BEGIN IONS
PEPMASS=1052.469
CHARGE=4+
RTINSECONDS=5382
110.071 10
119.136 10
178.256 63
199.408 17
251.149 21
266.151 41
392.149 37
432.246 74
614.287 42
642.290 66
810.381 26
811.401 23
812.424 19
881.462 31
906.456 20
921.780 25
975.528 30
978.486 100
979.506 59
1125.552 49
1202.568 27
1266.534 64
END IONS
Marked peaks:
- y10, 978.486
- y4, 432.246
- b5, 642.290
- y11, 1125.552
- b3, 392.149
- y15-H2O++, 810.381
- int. IH, 251.149
- imm. H, 110.071
What it could be:
  FEDIHPYSVSYSWDKQVEDEDHM(+15.99)EVFPAGSSFPSTK 60%

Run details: Sample details: organism: Saccharomyces cerevisiae. The digestion used trypsin. MS/MS fragmentation: HCD.